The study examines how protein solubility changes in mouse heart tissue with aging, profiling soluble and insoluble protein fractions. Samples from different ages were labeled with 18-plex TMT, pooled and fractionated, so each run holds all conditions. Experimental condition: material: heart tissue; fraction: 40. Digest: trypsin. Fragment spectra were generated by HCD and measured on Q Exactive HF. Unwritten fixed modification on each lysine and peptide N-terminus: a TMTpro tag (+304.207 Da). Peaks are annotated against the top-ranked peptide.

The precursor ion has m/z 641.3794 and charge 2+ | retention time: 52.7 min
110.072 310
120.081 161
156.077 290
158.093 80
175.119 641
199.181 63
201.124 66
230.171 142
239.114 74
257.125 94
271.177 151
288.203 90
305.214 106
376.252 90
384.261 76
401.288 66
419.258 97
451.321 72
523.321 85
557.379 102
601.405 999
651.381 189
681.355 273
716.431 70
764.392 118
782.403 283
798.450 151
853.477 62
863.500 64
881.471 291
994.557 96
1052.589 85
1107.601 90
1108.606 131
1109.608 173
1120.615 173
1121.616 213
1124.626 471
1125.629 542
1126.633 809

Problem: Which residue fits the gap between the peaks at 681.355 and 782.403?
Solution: The interval measures 101.048 and matches threonine (T), residue mass 101.048.

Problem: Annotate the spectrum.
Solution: 120.08 -> F immonium | 158.09 -> y1-NH3 | 175.12 -> y1 | 201.12 -> internal TV | 271.18 -> y2-NH3 | 288.20 -> y2 | 305.21 -> tag ion | 384.26 -> y3-NH3 | 401.29 -> y3 | 419.26 -> b1 | 601.41 -> y5 | 681.36 -> b3 | 716.43 -> y6 | 764.39 -> b4-H2O | 782.40 -> b4 | 853.48 -> a5 | 863.50 -> y7 | 881.47 -> b5 | 994.56 -> b6

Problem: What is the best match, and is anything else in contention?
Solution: NFDTVIIR
P(correct): 99%
Runners-up: none

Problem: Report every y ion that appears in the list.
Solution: y1, y2, y3, y5, y6 and y7.

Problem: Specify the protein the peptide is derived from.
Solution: AFG1-like ATPase (Afg1l, Q3V384), residues 367 to 374.

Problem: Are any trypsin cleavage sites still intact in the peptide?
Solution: The peptide contains none.